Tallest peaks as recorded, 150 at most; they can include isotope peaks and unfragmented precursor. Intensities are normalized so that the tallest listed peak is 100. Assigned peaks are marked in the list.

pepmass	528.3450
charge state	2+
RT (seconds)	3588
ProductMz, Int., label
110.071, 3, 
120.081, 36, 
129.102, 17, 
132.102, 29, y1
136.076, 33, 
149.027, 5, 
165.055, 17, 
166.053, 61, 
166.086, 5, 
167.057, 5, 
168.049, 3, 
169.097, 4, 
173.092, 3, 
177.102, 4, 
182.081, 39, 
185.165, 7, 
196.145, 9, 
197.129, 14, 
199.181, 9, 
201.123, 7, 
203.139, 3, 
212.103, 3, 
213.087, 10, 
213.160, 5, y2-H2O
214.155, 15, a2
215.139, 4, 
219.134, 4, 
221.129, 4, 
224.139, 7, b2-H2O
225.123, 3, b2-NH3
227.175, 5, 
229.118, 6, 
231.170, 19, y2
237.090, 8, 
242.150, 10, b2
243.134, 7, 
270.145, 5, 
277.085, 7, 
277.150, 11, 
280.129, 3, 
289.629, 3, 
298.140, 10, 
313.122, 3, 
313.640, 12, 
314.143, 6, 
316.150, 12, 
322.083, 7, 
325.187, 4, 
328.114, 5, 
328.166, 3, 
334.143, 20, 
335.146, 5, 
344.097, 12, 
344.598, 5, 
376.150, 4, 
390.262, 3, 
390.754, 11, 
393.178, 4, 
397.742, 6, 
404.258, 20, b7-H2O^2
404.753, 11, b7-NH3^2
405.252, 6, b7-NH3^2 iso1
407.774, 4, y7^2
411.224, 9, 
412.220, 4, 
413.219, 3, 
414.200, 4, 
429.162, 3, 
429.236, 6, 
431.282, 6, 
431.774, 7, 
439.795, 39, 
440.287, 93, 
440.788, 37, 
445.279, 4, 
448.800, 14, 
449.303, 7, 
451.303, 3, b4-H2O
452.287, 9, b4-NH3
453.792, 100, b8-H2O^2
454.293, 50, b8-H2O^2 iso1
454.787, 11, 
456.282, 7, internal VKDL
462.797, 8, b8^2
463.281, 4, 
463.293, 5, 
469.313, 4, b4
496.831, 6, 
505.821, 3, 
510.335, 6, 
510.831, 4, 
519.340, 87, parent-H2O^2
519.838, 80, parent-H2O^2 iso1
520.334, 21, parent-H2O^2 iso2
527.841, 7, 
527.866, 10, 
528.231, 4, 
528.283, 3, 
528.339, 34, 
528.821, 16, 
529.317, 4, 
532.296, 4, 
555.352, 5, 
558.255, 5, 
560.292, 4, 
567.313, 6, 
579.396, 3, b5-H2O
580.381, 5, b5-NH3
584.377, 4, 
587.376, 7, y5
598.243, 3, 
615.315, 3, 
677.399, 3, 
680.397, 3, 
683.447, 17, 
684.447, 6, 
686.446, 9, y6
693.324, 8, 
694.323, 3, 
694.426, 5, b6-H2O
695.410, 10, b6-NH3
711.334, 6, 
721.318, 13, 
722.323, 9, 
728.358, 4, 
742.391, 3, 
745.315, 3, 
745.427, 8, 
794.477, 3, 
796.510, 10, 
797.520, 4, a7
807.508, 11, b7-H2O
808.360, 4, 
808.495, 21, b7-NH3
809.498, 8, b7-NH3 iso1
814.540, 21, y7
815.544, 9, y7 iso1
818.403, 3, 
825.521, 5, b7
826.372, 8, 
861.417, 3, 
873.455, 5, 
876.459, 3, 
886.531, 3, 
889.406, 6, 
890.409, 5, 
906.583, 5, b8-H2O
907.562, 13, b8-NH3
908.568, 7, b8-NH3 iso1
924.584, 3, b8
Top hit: QLKVKDLVL (99%)
Modified residues: none
Mass error: +0.4 ppm
Intensity explained: 39%
From protein: Spliceosome associated factor 3, U4/U6 recycling protein (SART3, Q15020)
Order taken from the database: Q1-L2, K5-L7

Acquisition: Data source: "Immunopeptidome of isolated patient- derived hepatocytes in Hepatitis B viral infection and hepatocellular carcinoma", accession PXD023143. Sample from Homo sapiens. The experiment did not involve protease digestion of the sample. Mass spectrometer: Orbitrap Fusion Lumos. Fragmentation method: HCD.